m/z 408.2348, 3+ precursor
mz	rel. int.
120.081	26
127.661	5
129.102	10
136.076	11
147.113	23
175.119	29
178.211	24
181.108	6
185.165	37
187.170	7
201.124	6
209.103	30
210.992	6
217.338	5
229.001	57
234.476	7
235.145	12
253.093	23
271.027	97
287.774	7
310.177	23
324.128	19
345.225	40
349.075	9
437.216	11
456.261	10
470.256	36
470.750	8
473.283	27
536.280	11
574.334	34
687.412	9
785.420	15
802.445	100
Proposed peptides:
1. VLAHDITQGLR 99%
Modifications: none; Molecular formula: C53H91N17O16; Theoretical neutral mass: 1221.6830 Da; Precursor error: -0.3 ppm; Matched intensity: 56%; Cleavages seen: 7 of 10; Taxon: Trichoplusia ni; Precursor neutral mass: 1221.683 Da; Order not fixed by the main ion series: V1-A3, G9-L10
Peaks accounted for: 802.45 [y7]; 345.23 [y3]; 185.17 [a2]; 470.26 [y8(2+)]; 574.33 [y5]; 209.10 [int AH]; 175.12 [y1]; 473.28 [y4]; 253.09 [int HD]; 324.13 [int AHD]; 785.42 [y7-NH3]; 536.28 [b5]; 437.22 [int LAHD]; 456.26 [y4-NH3]; 687.41 [y6]; 181.11 [int AH-CO]

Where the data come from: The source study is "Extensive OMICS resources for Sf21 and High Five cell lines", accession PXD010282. Species in the dataset: Spodoptera frugiperda and Trichoplusia ni. Sample details: strain: High Five; material: cells; extract: tryptic peptides, high pH reversed-phase prefractionated; method: MaxQuant Andromeda peak list, HCD FTMS. Digested with trypsin. The peak lists were processed by MaxQuant, which moves fragments of known charge to their 1+ m/z.